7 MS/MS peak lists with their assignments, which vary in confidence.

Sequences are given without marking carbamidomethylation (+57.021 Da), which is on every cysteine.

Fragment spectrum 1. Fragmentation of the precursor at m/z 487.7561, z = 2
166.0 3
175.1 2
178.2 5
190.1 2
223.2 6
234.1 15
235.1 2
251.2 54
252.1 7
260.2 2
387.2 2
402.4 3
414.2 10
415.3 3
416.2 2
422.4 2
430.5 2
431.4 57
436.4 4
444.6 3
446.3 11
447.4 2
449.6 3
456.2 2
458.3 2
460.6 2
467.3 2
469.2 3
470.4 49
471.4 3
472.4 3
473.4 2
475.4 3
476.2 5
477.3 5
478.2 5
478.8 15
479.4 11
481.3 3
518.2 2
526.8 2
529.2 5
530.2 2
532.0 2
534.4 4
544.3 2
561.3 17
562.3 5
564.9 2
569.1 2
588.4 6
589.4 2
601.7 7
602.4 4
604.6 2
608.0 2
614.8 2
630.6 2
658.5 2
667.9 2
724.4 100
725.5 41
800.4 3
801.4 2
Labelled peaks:
175.1  y1 +R
446.3  y4 +TAV
561.3  y5 +D
724.4  y6 +Y
431.4  y7²⁺ +H
251.2  b2 +LH
414.2  b3 +Y
529.2  b4 +D
800.4  b7 +TAV
544.3  y5-NH3
234.1  b2-NH3
223.2  a2
478.8  parent-H2O²⁺
415.3  b3 M+1
447.4  y4 M+1
530.2  b4 M+1
562.3  y5 M+1
725.5  y6 M+1
Sequence: LHYDTAVR (almost certain)
Molecular formula: C43H67N13O13; Mass error: -0.5 ppm; Organism: Chlamydomonas reinhardtii

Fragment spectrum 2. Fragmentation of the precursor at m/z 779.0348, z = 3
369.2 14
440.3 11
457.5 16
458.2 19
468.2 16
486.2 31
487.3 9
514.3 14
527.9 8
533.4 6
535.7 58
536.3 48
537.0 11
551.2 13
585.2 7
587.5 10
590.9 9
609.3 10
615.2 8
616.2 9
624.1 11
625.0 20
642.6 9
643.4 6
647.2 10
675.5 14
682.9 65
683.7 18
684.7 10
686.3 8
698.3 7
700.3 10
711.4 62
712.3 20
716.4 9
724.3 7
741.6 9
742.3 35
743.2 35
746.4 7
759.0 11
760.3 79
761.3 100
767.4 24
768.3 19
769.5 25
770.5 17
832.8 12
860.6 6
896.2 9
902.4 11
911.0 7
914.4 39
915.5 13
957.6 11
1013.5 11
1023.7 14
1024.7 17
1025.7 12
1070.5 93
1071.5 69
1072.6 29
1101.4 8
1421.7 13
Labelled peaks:
514.3  y5
615.2  y6 +T
716.4  y7 +T
914.4  y9 +PT
551.2  y11²⁺ +GE
741.6  y14²⁺ +MSY
742.3  y21³⁺
647.2  b12²⁺
1421.7  b13 +E
711.4  b13²⁺
760.3  b14²⁺ +P
698.3  y7-H2O
486.2  a5
609.3  b6-H2O or b11-H2O²⁺
902.4  b17-H2O²⁺ or y17-H2O²⁺
915.5  y9 M+1
Sequence: [-17.0265]-QHGAHLINMSYGEPTTTPNAGR (almost certain)
Molecular formula: C99H151N31O33S; Mass error: +0.6 ppm; Organism: Chlamydomonas reinhardtii

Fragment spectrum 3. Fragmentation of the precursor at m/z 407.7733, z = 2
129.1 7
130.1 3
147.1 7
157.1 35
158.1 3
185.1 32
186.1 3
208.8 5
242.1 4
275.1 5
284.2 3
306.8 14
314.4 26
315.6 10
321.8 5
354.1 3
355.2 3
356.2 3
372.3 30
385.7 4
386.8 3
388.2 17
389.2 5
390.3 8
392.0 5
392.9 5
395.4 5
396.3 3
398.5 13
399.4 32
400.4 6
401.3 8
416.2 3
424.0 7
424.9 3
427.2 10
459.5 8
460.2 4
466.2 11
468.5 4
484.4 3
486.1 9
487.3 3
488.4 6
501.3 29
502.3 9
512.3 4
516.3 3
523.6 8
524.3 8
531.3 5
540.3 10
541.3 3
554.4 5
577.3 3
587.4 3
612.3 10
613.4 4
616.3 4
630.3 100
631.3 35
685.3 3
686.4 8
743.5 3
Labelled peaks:
147.1  y1 +K
275.1  y2 +K
388.2  y3 +L
501.3  y4 +I
630.3  y5 +E
743.5  y6 +L
372.3  y6²⁺
185.1  b2 +AL
427.2  b4 +EI
540.3  b5 +L
129.1  y1-H2O
612.3  y5-H2O
306.8  y5-H2O²⁺
157.1  a2
512.3  a5
398.5  parent-H2O²⁺
389.2  y3 M+1
502.3  y4 M+1
541.3  b5 M+1
631.3  y5 M+1
Sequence: ALEILKK (almost certain)
Molecular formula: C38H71N9O10; Mass error: -0.4 ppm

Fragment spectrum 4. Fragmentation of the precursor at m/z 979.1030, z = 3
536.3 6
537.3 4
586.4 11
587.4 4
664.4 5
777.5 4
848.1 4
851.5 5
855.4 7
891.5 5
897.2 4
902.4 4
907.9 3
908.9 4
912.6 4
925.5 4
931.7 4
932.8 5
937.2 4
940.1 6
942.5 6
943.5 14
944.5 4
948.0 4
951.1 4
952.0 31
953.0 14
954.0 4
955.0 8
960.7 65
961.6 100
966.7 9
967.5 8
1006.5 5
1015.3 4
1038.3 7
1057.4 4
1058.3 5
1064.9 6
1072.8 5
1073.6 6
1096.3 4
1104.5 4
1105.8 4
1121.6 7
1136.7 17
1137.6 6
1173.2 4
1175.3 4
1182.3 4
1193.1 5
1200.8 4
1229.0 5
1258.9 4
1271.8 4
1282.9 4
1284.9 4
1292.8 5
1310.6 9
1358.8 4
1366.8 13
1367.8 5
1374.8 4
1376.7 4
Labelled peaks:
536.3  y5
664.4  y6 +Q
777.5  y7 +L
891.5  y8 +N
1006.5  y9 +D
1121.6  y10 +D
940.1  y17²⁺
1182.3  y21²⁺
1057.4  b10
1310.6  b13 +GPV
1136.7  b21²⁺
1366.8  b25²⁺
Sequence: EGLGSESM[+15.9949]YSGPVFDELDDNLQGQFGK (highly likely)
Molecular formula: C126H187N31O48S; Mass error: +0.2 ppm; Organism: Chlamydomonas reinhardtii

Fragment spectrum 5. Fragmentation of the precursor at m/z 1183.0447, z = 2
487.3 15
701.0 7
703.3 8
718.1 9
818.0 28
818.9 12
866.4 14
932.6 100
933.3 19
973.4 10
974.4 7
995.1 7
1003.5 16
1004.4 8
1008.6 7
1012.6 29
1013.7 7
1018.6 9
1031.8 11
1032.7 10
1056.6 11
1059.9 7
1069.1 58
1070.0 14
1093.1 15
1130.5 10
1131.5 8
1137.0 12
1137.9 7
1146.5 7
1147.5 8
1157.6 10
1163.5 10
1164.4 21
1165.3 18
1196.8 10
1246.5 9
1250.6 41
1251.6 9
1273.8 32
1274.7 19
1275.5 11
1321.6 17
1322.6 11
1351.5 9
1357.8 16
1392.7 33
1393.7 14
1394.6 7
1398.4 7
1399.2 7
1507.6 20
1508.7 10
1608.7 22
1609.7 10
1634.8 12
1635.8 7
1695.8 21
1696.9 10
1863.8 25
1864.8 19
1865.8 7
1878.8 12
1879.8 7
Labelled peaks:
487.3  y5
703.3  y7 +TD
866.4  y8 +Y
1003.5  y9 +H
1163.5  y10 +C
1250.6  y11 +S
1321.6  y12 +A
1392.7  y13 +A
1507.6  y14 +D
1608.7  y15 +T
1695.8  y16 +S
1863.8  y18 +PA
932.6  y18²⁺
1012.6  y19²⁺ +C
1069.1  y20²⁺ +L
973.4  b9
1878.8  b17
1146.5  y10-NH3
974.4  b9 M+1
1004.4  y9 M+1
1251.6  y11 M+1
1322.6  y12 M+1
1393.7  y13 M+1
1508.7  y14 M+1
1609.7  y15 M+1
1696.9  y16 M+1
1864.8  y18 M+1
1879.8  b17 M+1
Sequence: LDLCPASTDAASCHYTDLAGVK (almost certain)
Molecular formula: C99H157N27O36S2; Mass error: +1.0 ppm; Organism: Chlamydomonas reinhardtii

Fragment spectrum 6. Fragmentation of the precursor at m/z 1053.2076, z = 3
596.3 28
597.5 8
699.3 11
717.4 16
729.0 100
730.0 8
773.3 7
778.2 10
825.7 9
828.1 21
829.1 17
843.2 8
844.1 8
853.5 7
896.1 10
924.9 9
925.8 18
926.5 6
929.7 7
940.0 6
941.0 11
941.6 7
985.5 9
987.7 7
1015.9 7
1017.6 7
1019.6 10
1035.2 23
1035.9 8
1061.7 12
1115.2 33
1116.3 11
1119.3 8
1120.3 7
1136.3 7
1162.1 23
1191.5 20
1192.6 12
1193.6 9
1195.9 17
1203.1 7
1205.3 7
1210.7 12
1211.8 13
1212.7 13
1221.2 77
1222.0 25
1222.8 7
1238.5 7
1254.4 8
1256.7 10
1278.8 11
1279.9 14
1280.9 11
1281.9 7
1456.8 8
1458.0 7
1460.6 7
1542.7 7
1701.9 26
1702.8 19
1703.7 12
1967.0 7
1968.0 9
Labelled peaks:
1191.5  y13
596.3  y13²⁺
729.0  y16²⁺ +PPA
1115.2  y24²⁺
1221.2  y26²⁺ +PD
1256.7  y27²⁺ +A
717.4  b8
929.7  b10 +PD
1701.9  b18
1967.0  b21 +PPA
699.3  b8-H2O
1192.6  y13 M+1
1702.8  b18 M+1
1968.0  b21 M+1
Sequence: FLTAAAAAPDPPPPAQGQPPAPPPPGTGIGGDAR (about even)

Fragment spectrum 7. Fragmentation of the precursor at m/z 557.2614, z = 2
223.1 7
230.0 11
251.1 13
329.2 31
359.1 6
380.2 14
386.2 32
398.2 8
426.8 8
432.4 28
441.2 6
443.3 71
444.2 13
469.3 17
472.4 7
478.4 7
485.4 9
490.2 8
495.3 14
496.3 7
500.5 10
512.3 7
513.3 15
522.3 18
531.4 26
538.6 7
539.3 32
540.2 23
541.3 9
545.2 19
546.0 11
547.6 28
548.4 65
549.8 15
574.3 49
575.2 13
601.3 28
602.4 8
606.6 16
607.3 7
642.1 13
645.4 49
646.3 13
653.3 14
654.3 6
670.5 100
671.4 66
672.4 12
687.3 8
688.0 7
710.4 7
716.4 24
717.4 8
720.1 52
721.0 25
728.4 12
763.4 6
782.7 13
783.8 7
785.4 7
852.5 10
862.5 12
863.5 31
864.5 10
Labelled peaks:
329.2  y3 +PGR
386.2  y4 +G
443.3  y5 +G
574.3  y6 +M
645.4  y7 +A
716.4  y8 +A
863.5  y9 +F
432.4  y9²⁺
251.1  b2 +YS
398.2  b3 +F
469.3  b4 +A
728.4  b7 +AMG
785.4  b8 +G
380.2  b3-H2O
522.3  b5-H2O
653.3  b6-H2O
710.4  b7-H2O
223.1  a2
441.2  a4
512.3  a5
548.4  parent-H2O²⁺
444.2  y5 M+1
575.2  y6 M+1
646.3  y7 M+1
717.4  y8 M+1
864.5  y9 M+1
Sequence: YSFAAMGGPGR (almost certain)
Molecular formula: C49H72N14O14S; Mass error: +0.8 ppm; Organism: Chlamydomonas reinhardtii

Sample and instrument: Taxon: Chlamydomonas reinhardtii. Enzyme: trypsin. Fragments were measured at unit resolution, so match them within 0.5 m/z.